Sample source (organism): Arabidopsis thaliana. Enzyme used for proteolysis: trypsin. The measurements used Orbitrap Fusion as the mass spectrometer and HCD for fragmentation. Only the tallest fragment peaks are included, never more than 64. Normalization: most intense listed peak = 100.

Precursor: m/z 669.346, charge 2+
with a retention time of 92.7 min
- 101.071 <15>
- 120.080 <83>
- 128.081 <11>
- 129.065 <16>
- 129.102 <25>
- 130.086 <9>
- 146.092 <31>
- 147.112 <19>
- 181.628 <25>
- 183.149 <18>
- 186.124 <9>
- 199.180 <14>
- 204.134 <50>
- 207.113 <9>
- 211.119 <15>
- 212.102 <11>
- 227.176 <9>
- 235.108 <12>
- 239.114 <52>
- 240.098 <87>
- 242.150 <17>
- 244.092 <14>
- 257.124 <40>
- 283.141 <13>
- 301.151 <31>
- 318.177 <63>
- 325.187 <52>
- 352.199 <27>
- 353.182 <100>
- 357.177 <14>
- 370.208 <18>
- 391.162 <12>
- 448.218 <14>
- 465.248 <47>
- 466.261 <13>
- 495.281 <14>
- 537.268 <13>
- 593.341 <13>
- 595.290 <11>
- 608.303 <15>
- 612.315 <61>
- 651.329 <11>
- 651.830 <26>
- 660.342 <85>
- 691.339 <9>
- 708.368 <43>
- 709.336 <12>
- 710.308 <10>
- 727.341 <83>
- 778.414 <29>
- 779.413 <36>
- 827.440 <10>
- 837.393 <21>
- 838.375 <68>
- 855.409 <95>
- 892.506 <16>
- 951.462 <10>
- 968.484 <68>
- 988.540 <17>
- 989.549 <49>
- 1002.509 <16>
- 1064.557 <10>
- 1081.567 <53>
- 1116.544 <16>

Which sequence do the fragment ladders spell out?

The 2+ precursor at m/z 669.346 corresponds to a neutral mass of 1336.677 Da.

From a start of water plus a proton (19.018), the y ions read from the C-terminal end:
y1 147.112: +128.094 = K
y2 204.134: +57.022 = G
y3 318.177: +114.043 = N
y4 465.248: +147.071 = F
y5 612.315: +147.067 = F
y6 727.341: +115.026 = D
y8 968.484: +241.143 = tentatively L/I + Q, order unknown
y9 1081.567: +113.083 = L/I
Interval from the last y ion to the full peptide (MH+): 256.12 = tentatively Q + Q

b ladder from the N-terminus, baseline proton = 1.007:
b2 257.124: +256.117 = tentatively Q + Q
b3 370.208: +113.084 = L/I

Reading, N- to C-terminus: <256.117>L<241.143>DFFNGK (unresolved stretches are given as masses). Leu and Ile weigh the same, so both are written L.

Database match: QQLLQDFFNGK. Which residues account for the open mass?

- QQ: calculated 256.117, observed 256.117
- LQ: calculated 241.143, observed 241.143
Its calculated mass is 1336.678 Da, and the precursor gives 1336.677.

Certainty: high
Peak assignments: 353.182 = b3-NH3 | 240.098 = b2-NH3 | 660.342 = p-H2O++ | 727.341 = y6 | 120.080 = imm(F) | 968.484 = y8 | 838.375 = y7-NH3 | 318.177 = y3 | 612.315 = y5 | 1081.567 = y9 | 239.114 = b2-H2O | 204.134 = y2 | 465.248 = y4 | 708.368 = b6-H2O | 257.124 = b2 | 301.151 = y3-NH3 | 352.199 = b3-H2O | 129.102 = y1-H2O | 837.393 = y7-H2O | 147.112 = y1 | 370.208 = b3 | 242.150 = internal-QL | 1116.544 = b9-H2O | 1002.509 = b8-H2O | 101.071 = a1 | 448.218 = y4-NH3 | 244.092 = internal-QD | 357.177 = internal-LQD | 199.180 = internal-LL-CO | 593.341 = b5-H2O | 466.261 = b4-NH3 | 391.162 = internal-QDF | 709.336 = y6-H2O | 595.290 = y5-NH3 | 710.308 = y6-NH3 | 951.462 = y8-NH3 | 186.124 = y2-H2O | 130.086 = y1-NH3 | 227.176 = internal-LL